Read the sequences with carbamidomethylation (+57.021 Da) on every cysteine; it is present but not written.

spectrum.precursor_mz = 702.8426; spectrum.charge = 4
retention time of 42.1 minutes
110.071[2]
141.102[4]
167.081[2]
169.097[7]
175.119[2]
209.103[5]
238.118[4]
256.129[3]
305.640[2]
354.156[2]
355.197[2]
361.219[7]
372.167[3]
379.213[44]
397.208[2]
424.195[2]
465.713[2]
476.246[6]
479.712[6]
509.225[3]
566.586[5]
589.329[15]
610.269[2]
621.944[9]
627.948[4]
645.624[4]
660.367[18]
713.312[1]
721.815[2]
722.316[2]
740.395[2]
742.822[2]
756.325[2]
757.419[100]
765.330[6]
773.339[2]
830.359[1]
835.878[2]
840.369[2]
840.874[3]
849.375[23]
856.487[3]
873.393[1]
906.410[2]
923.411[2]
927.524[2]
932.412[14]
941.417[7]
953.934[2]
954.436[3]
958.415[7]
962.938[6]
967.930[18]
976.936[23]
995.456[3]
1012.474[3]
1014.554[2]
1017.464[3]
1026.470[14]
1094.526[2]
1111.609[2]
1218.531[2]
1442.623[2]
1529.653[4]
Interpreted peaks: y1 +R at 175.119 | y3 +SV at 361.219 | y4 +D at 476.246 | y5 +L at 589.329 | y6 +A at 660.367 | y7 +P at 757.419 | y7++ at 379.213 | y8 +V at 856.487 | y9 +A at 927.524 | y10 +S at 1014.554 | y11 +P at 1111.609 | b2 +HA at 209.103 | b3 +Y at 372.167 | b4 +H at 509.225 | b5 +T at 610.269 | b5++ at 305.640 | b6 +Y at 773.339 | b7 +G at 830.359 | b8 +Q at 958.415 | b8++ at 479.712 | b10 +PY at 1218.531 | b12 +SH at 1442.623 | b12++ at 721.815 | b13 +S at 1529.653 | b13++ at 765.330 | b15++ +PA at 849.375 | b15+++ at 566.586 | b17++ +PS at 941.417 | b17+++ at 627.948 | b18++ +A at 976.936 | b19++ +V at 1026.470 | y7-NH3 at 740.395 | b3-H2O at 354.156 | b13-H2O++ at 756.325 | b15-H2O++ at 840.369 | b17-H2O++ at 932.412 | b18-H2O++ at 967.930 | b19-H2O++ at 1017.464 | internal PA-CO at 141.102 | internal PA at 169.097 | internal SPA-H2O at 238.118 | internal SPA at 256.129 | internal PSAV at 355.197 | internal PALD at 397.208 | imm(H) at 110.071 | b12++ 13C at 722.316 | b15-H2O++ 13C at 840.874
Candidate sequences: {"HAYHTYGQPYSHSPAPSAVPALDSVR": "99%"}
Modifications: none; Calculated mass: 2807.3416 Da; Precursor error: -0.1 ppm; Bonds covered: 20 of 25; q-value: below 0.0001; Protein: WD repeat-containing protein 81 (WDR81, Q562E7); Location: 153-178; Residues the ladder does not order: H1-A2, P9-Y10, S11-H12, P14-A15, S24-V25

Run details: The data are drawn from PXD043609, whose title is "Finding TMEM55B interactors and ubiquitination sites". This one is from Homo sapiens. The study asks how the lysosomal protein TMEM55B coordinates cellular responses to oxidative stress. GFP-tagged TMEM55B (wild type or the PPXY-motif mutant P66A) was immunoprecipitated from U2OS cells treated with or without sodium arsenite, and the interactors and ubiquitination sites of TMEM55B were identified by mass spectrometry. Experimental condition: strain: U2OS; material: cells; genotype: overexpression of TMEM55B-GFP; extract: GFP immunoprecipitation, gel bands. Digestion of the proteins employed trypsin. Instrument = Orbitrap Fusion Lumos; fragmentation = HCD.